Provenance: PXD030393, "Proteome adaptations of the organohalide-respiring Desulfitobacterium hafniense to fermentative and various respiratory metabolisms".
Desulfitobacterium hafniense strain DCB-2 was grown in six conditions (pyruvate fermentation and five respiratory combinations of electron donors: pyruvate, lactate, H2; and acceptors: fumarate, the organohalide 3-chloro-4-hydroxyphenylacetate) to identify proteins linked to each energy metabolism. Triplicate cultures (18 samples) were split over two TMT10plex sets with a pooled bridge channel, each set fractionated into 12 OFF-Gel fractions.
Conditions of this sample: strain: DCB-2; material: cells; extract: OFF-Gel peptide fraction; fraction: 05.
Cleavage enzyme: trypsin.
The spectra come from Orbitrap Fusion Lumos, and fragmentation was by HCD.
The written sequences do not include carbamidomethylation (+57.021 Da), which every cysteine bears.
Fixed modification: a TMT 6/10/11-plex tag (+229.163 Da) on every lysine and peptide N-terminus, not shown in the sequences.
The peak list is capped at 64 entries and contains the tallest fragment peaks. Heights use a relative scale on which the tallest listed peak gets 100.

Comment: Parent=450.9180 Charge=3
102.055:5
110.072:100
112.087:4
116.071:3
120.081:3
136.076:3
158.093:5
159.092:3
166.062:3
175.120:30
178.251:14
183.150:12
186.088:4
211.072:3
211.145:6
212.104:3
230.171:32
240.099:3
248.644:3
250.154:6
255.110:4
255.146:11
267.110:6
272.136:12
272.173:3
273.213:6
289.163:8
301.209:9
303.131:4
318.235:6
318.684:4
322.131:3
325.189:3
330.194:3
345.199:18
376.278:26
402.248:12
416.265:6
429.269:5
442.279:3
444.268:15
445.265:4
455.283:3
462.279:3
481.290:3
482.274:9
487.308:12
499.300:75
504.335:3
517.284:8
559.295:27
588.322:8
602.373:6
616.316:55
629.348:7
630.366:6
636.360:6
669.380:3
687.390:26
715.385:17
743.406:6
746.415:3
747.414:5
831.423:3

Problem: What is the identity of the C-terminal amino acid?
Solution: Arginine (R)

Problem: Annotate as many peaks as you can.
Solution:
mz,ion
175.120,y1
289.163,y2
402.248,y3
499.300,y4
250.154,y4^2
636.360,y5
318.684,y5^2
345.199,b1
444.268,b2
559.295,b3
616.316,b4
715.385,b5
158.093,y1-NH3
272.136,y2-NH3
481.290,y4-H2O
482.274,y4-NH3
588.322,a4
687.390,a5
183.150,internal PI-CO
211.145,internal PI
325.189,internal PIN
110.072,H immonium
112.087,R-NH3 immonium
230.171,intact tag

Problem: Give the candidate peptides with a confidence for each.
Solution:
* DVDGVHPINR - 99%

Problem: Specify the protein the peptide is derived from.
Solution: Bifunctional protein FolD 2 (folD2, Q24UZ7), residues 117 to 126.